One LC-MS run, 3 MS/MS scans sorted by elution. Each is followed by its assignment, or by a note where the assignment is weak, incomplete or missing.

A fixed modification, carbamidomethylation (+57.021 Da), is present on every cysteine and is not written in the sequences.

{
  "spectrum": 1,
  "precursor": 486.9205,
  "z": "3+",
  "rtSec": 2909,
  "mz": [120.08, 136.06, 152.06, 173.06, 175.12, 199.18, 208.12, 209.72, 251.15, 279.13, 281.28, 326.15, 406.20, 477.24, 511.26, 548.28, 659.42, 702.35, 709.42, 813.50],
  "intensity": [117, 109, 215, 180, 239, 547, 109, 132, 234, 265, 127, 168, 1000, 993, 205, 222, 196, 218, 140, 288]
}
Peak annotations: y(1) (175.12), y(4) (406.20), y(5) (477.24), y(6) (548.28), y(8) (702.35), y(11)-H3PO4++ (511.26), b(6)-H3PO4 (659.42), b(8)-H3PO4 (813.50), a(2) (199.18), int LH (251.15)
Proposed sequence: LLLHLS(ph)PGAAGSSR (prob. 90%)
Modified residues: phosphorylation on S6; Calculated monoisotopic mass: 1457.7392 Da; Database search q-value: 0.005; Taxon: Homo sapiens; Observed mass: 1457.740 Da

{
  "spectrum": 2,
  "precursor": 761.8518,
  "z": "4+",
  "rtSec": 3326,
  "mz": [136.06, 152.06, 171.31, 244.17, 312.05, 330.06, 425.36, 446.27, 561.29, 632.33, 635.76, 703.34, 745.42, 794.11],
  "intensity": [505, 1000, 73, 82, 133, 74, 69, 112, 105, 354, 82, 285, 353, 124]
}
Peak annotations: y(4) (446.27), y(5) (561.29), y(7) (745.42), b(6) (632.33)
Proposed sequence: LSSSKENLDAS(ph)KEN(deam)GAGQICELADALSR (prob. 50%); else LSSSKEN(deam)LDAS(ph)KENGAGQICELADALSR (prob. 5%)
Observed mass: 3043.378 Da

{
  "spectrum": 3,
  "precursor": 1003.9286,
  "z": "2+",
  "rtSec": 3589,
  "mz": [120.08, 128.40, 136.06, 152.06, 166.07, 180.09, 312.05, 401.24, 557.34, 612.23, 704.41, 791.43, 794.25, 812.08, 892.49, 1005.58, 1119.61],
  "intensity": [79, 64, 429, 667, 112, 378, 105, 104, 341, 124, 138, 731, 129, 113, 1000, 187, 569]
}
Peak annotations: y(4) (401.24), y(5) (557.34), y(6) (704.41), y(7) (791.43), y(8) (892.49), y(9) (1005.58), y(10) (1119.61), F immonium (120.08)
Proposed sequence: TTS(ph)GDDACNLTSFRPATL (prob. 35%); else TT(ph)SGDDACNLTSFRPATL (prob. 25%); else T(ph)TSGDDACNLTSFRPATL (prob. 25%)
The fragments leave the site open.
Taxon: Homo sapiens; Observed mass: 2005.843 Da

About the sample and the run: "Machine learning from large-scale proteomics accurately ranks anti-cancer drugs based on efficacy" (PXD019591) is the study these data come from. Biological source: Homo sapiens. Recorded for this sample: material: cancer cell line. The peptides result from digestion with trypsin. Spectra were acquired on Q Exactive Plus.